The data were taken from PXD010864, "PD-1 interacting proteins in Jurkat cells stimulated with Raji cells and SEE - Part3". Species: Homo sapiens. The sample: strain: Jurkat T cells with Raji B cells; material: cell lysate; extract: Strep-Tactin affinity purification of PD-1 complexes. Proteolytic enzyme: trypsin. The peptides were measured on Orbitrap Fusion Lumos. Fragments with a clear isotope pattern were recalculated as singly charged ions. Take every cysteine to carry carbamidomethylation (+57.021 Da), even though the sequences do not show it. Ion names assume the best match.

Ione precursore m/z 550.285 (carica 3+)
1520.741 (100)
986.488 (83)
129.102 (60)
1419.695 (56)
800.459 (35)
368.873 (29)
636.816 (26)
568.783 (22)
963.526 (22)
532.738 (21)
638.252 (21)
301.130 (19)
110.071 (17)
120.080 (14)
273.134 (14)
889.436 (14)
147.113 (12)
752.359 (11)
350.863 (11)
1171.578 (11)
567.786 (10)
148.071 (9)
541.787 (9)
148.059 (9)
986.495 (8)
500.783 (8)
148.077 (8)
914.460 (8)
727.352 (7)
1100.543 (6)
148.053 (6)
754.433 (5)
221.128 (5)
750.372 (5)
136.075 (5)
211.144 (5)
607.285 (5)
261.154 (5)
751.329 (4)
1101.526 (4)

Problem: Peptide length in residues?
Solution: It has 13 residues.

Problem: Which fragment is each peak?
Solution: [(147.113, "y1 +K"), (754.433, "y6"), (914.460, "y7 +C"), (1100.543, "y8 +W"), (1171.578, "y9 +A"), (636.816, "y10(2+) +T"), (1419.695, "y11 +F"), (1520.741, "y12 +T"), (129.102, "y1-H2O"), (752.359, "y12-NH3(2+)"), (110.071, "imm H"), (120.080, "imm F")]

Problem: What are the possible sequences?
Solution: KTFTAWCNSHLRK
Confidence: confident
Other possibilities: n/a

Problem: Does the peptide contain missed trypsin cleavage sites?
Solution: 2 skipped, after K1 and R12.

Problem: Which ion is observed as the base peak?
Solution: The peak at m/z 1520.741 comes from y12, that is, the last 12 residues (TFTAWCNSHLRK), charge 1+.

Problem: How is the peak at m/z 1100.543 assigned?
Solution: Assignment for m/z 1100.543: y8, i.e. the last 8 residues (WCNSHLRK), charge 1+.